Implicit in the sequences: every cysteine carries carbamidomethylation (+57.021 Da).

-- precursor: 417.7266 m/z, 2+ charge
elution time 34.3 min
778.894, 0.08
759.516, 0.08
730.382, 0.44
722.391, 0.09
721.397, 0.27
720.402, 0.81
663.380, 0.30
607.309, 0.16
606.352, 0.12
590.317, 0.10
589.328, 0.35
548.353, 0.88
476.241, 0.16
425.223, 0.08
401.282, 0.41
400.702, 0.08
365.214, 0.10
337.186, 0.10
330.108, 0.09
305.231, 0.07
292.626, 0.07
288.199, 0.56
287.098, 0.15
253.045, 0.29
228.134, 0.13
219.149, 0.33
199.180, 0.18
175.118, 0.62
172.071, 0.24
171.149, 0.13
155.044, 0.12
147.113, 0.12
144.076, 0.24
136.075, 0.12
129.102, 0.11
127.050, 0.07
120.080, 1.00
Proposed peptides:
1. NGDFLLR: 99%
PTMs: none
Chemical formula: C37H59N11O11
Mass error: -1.1 ppm
Matched intensity: 57%
Precursor neutral mass: 833.439 Da
Annotation: immonium F at 120.080, y4 at 548.353, y6 at 720.402, y1 at 175.118, y2 at 288.199, y3 at 401.282, y5 at 663.380, a2 at 144.076, b2 at 172.071, b3 at 287.098, b2-NH3 at 155.044

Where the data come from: Biological source: Caenorhabditis elegans. Sample conditions: material: embryos; treatment: heat stress (26 °C); extract: GFP-Trap immunoprecipitation. Digestion was done with trypsin. Precursors were fragmented using HCD; instrument: Orbitrap Exploris 480.